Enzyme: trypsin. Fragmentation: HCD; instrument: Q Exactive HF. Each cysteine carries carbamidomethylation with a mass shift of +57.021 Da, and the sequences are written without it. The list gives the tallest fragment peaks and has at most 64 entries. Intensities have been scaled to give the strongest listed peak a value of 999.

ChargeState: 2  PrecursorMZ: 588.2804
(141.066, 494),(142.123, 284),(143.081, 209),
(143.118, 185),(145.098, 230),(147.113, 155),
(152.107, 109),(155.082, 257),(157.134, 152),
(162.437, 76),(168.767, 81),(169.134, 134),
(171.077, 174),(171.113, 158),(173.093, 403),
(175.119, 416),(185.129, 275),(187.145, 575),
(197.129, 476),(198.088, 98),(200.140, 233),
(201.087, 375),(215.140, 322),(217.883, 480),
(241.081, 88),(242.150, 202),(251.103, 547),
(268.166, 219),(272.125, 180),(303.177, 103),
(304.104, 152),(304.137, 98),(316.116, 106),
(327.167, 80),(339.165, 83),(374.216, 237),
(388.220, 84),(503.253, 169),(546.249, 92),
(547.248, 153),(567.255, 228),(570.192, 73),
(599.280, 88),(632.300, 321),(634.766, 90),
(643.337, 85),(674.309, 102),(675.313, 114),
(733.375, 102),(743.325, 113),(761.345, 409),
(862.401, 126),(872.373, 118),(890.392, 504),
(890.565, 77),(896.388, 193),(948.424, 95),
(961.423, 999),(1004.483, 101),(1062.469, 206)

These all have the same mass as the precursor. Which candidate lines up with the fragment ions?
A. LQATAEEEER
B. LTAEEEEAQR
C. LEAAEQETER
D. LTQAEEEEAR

The peptide is LTAEEEEAQR (B).

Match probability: 99%
Explained peaks:
ion	m/z
y8	961.423
a2	187.145
y7	890.392
b2-H2O	197.129
y1	175.119
y6	761.345
b2	215.140
y5	632.300
y3	374.216
b3-H2O	268.166
y9	1062.469
y4	503.253
y7-H2O	872.373
y6-H2O	743.325
y2	303.177